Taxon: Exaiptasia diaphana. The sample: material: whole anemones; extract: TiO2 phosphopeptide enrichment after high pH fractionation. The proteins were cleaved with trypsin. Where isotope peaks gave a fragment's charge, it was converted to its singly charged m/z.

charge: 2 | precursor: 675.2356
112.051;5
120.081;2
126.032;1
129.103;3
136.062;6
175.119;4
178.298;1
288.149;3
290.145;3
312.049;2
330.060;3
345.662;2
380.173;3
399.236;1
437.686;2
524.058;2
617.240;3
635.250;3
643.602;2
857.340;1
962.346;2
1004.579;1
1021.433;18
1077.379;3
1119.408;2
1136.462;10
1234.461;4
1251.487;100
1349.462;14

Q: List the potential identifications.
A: DDFDS[Phospho]DREDR
Estimated confidence: 0.99

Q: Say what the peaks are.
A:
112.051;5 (unknown)
120.081;2 (imm. F)
126.032;1 (unknown)
129.103;3 (unknown)
136.062;6 (unknown)
175.119;4 (y1)
178.298;1 (unknown)
288.149;3 (unknown)
290.145;3 (y2)
312.049;2 (unknown)
330.060;3 (unknown)
345.662;2 (y5^2)
380.173;3 (y6-98^2)
399.236;1 (unknown)
437.686;2 (y7-98^2)
524.058;2 (unknown)
617.240;3 (unknown)
635.250;3 (unknown)
643.602;2 (unknown)
857.340;1 (unknown)
962.346;2 (b8-98)
1004.579;1 (unknown)
1021.433;18 (y8-98)
1077.379;3 (b9-98)
1119.408;2 (y8)
1136.462;10 (y9-98)
1234.461;4 (unknown)
1251.487;100 (unknown)
1349.462;14 (precursor)

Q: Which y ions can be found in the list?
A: y1, y2, y5 and y8.